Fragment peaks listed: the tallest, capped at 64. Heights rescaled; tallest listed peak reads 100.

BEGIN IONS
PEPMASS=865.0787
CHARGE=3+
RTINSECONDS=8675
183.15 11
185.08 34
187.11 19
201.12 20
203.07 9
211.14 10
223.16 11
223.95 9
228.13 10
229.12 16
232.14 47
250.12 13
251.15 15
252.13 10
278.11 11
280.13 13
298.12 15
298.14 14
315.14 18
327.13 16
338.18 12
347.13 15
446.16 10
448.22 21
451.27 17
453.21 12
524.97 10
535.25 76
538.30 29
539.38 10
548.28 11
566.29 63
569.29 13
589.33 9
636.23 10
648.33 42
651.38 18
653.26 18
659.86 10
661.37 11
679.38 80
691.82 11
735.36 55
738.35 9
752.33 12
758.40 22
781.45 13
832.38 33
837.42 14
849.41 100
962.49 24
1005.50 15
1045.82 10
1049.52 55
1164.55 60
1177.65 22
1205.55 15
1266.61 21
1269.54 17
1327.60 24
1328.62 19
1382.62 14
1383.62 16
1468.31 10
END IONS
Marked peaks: {"232.14": "y2", "448.22": "y4", "535.25": "y5", "648.33": "y6", "735.36": "y7", "849.41": "y8", "962.49": "y9", "1049.52": "y10", "1164.55": "y11", "229.12": "b2", "566.29": "b5", "679.38": "b6", "1005.50": "b9", "1266.61": "b11", "832.38": "y8-NH3", "298.14": "b3-H2O", "548.28": "b5-H2O", "661.37": "b6-H2O", "201.12": "a2", "538.30": "a5", "651.38": "a6", "183.15": "internal IP-CO", "203.07": "internal DS", "211.14": "internal IP", "223.16": "internal LH-CO", "228.13": "internal LN", "250.12": "internal NY-CO", "251.15": "internal LH", "278.11": "internal NY", "327.13": "internal PDN", "338.18": "internal SLH", "451.27": "internal SLHI", "453.21": "internal DSLH"}
Match: LDSLHIPDNFNYDSLNSLSSEGR (prob. 0.99)
Modifications: none; Calculated monoisotopic mass: 2592.2092 Da; Mass error: +1.9 ppm; Matched intensity: 68%; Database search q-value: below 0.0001; Protein's organism: Chlorobaculum tepidum; Observed mass: 2592.214 Da

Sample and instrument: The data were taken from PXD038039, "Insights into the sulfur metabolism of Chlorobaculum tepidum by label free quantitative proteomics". The sample analysed here came from Chlorobaculum tepidum TLS. Sample details: material: whole cell lysate; time: 40 hours post incubation. The digest was prepared with trypsin. Fragmentation: HCD.